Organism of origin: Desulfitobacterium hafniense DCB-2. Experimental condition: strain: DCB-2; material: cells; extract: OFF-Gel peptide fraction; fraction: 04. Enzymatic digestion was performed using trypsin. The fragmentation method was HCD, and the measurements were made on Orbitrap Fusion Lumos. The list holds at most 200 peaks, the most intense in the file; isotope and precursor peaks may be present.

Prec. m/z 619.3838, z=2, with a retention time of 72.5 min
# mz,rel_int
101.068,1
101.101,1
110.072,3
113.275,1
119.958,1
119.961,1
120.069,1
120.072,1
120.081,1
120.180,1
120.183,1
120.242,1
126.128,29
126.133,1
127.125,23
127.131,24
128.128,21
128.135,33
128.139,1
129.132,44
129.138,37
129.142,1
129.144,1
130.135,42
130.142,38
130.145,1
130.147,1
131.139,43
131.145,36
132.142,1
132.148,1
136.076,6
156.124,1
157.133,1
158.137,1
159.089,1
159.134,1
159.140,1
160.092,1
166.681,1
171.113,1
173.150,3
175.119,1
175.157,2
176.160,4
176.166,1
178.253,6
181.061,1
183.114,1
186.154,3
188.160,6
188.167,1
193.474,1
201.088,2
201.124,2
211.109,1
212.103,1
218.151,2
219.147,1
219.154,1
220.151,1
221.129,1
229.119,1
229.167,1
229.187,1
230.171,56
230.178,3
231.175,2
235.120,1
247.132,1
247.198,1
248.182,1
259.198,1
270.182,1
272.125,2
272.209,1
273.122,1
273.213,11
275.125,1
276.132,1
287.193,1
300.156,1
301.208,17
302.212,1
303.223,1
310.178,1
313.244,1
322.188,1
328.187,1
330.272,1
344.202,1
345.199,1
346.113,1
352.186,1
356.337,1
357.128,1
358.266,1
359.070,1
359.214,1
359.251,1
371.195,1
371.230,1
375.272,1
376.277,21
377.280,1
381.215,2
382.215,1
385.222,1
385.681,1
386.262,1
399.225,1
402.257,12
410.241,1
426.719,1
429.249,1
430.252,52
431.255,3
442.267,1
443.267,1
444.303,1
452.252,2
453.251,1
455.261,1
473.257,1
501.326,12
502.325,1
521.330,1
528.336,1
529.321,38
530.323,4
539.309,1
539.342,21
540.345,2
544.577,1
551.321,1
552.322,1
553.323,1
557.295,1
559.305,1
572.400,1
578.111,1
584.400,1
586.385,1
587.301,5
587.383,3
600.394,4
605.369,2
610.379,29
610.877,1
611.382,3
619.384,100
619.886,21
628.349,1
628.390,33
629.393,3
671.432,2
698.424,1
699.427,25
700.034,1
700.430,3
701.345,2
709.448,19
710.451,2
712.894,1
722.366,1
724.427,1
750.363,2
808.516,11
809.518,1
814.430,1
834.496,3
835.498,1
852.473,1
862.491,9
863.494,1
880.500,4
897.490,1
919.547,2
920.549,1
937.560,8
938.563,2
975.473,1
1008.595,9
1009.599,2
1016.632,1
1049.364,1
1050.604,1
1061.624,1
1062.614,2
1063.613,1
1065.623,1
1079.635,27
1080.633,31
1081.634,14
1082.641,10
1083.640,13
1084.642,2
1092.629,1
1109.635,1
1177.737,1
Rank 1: [TMT6plex]-AEVVAYK[TMT6plex], 0.99
Precursor mass error: +3.8 ppm
Share of listed intensity explained: 80%
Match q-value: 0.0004
Organism: Desulfitobacterium hafniense
Fragment matches:
m/z 376.277: y1
m/z 539.342: y2
m/z 610.379: y3
m/z 709.448: y4
m/z 808.516: y5
m/z 937.560: y6
m/z 301.208: b1
m/z 430.252: b2
m/z 529.321: b3
m/z 628.390: b4
m/z 699.427: b5
m/z 862.491: b6
m/z 358.266: y1-H2O
m/z 359.251: y1-NH3
m/z 521.330: y2-H2O
m/z 919.547: y6-H2O
m/z 273.213: a1
m/z 402.257: a2
m/z 501.326: a3
m/z 600.394: a4
m/z 671.432: a5
m/z 834.496: a6
m/z 619.384: parent^2
m/z 171.113: internal VA
m/z 201.124: internal EV-CO
m/z 211.109: internal EV-H2O
m/z 229.119: internal EV
m/z 270.182: internal VVA
m/z 310.178: internal EVV-H2O
m/z 328.187: internal EVV
m/z 399.225: internal EVVA
m/z 136.076: Imm-Y
m/z 230.171: tag ion
m/z 126.128: tag reporter
m/z 126.133: tag reporter
m/z 127.125: tag reporter
m/z 127.131: tag reporter
m/z 128.128: tag reporter
m/z 128.135: tag reporter
m/z 128.139: tag reporter
m/z 129.132: tag reporter
m/z 129.138: tag reporter
m/z 129.142: tag reporter
m/z 129.144: tag reporter
m/z 130.135: tag reporter
m/z 130.142: tag reporter
m/z 130.145: tag reporter
m/z 130.147: tag reporter
m/z 131.139: tag reporter
m/z 131.145: tag reporter
m/z 132.142: tag reporter M+1
m/z 132.148: tag reporter M+1
m/z 231.175: tag ion M+1
m/z 302.212: b1 M+1
m/z 377.280: y1 M+1
m/z 431.255: b2 M+1
m/z 502.325: a3 M+1
m/z 530.323: b3 M+1
m/z 540.345: y2 M+1
m/z 611.382: y3 M+1
m/z 619.886: parent^2 M+1
m/z 629.393: b4 M+1
m/z 700.430: b5 M+1
m/z 710.451: y4 M+1
m/z 809.518: y5 M+1
m/z 835.498: a6 M+1
m/z 863.494: b6 M+1
m/z 920.549: y6-H2O M+1
m/z 938.563: y6 M+1